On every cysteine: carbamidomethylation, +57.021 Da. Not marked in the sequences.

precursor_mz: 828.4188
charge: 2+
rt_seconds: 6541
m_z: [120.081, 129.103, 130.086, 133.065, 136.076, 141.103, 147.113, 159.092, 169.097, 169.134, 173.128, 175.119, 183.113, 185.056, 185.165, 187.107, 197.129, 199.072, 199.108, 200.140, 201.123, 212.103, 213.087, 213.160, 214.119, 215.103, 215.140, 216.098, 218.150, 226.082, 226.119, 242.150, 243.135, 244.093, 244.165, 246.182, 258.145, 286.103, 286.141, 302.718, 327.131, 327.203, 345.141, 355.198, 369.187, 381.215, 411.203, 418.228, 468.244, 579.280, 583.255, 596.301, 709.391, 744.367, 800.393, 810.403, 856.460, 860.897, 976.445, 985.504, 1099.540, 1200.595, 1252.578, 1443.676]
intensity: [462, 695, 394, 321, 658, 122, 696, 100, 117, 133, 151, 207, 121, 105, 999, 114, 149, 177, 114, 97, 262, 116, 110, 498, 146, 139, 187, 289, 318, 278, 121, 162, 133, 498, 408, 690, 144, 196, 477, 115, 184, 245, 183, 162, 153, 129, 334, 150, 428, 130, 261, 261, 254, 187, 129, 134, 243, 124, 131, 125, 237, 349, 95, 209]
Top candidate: LVNETNEFLQSYAK
Estimated probability: 99%
Competing matches: none in contention
Formula: C74H114N18O25; Calculated mass: 1654.8203 Da; Explained intensity: 60%; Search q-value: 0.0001; Residues the ladder does not order: L1-V2
Ion assignments:
F immonium	120.081
y1-H2O	129.103
y1-NH3	130.086
Y immonium	136.076
y1	147.113
a2	185.165
y2-H2O	200.140
y2-NH3	201.123
b2	213.160
VN internal	214.119
TN internal	216.098
y2	218.150
NE-H2O internal	226.082
LQ internal	242.150
NE internal	244.093
NET-H2O internal	327.131
b3	327.203
NET internal	345.141
y3	381.215
y4	468.244
y5-NH3	579.280
y5	596.301
y6	709.391
b7	800.393
y7	856.460
y8	985.504
y9	1099.540
y10	1200.595
y12	1443.676

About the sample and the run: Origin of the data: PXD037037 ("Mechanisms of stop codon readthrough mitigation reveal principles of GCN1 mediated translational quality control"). Species listed for the study: Caenorhabditis elegans and Homo sapiens. Proteolysis: trypsin. Fragmentation was carried out by HCD, with Q Exactive HF as the instrument.